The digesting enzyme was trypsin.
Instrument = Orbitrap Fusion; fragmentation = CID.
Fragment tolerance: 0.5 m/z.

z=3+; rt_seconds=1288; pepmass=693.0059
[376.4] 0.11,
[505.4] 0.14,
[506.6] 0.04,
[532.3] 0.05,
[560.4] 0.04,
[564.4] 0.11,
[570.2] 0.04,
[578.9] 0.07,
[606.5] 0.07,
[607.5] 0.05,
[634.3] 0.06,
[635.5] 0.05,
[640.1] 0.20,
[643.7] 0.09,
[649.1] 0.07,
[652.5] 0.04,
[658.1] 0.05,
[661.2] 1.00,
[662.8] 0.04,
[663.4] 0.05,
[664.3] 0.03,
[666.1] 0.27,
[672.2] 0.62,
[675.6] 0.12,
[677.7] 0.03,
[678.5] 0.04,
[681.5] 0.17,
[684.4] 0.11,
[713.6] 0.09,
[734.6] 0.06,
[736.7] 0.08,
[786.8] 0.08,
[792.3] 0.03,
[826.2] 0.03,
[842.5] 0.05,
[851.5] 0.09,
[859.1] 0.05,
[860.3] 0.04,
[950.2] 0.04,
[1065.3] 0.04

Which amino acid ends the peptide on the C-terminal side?
K, lysine.

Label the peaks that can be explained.
376.4 y1 +K[TMT6plex] | 505.4 y2 +E | 606.5 y3 +T | 734.6 y4 +Q | 564.4 b7++ | 672.2 b9++ +SE | 736.7 b10++ +Q | 851.5 b12++ or y12-H2O++ | 506.6 y2 iso1

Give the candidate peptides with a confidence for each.
[TMT6plex]-QM[Oxidation]PSHWDSEQTEK[TMT6plex]
Conf.: 99%

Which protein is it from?
PHD finger protein 12 (PHF12, Q96QT6), residues 451 to 463.

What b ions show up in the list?
b7, b9 and b10.